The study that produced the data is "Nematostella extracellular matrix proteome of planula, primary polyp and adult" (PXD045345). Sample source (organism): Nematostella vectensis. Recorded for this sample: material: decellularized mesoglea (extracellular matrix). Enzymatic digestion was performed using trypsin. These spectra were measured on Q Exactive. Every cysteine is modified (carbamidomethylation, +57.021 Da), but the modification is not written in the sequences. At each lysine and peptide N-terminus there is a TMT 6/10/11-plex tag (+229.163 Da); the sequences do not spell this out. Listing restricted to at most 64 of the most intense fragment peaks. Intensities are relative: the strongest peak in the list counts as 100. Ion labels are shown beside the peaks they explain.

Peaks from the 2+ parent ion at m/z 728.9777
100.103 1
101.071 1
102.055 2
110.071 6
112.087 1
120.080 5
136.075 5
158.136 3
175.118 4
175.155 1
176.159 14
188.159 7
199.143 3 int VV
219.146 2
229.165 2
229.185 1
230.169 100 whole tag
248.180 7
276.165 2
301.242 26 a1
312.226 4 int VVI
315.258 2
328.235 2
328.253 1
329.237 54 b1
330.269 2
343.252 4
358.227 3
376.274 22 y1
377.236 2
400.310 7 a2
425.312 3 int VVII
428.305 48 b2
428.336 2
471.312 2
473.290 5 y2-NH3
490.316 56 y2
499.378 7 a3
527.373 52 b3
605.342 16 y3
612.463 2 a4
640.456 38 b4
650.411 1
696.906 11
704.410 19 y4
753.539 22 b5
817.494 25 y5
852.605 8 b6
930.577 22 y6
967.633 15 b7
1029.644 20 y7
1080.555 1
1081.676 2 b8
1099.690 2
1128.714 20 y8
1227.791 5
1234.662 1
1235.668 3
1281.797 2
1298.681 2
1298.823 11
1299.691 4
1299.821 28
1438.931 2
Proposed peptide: VVVIIVDNK
Chance of being right: 99%
PTMs: only the fixed ones; Formula: C62[13C]8H123N13[15N]2O17; Matched intensity: 79%; Bond coverage: 8 of 8; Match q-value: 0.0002; Source protein: VWFA domain-containing protein (NEMVEDRAFT_v1g207953, A7S7E3); Position in protein: 4350-4358; Species: Nematostella vectensis; Order not shown by the fragments: none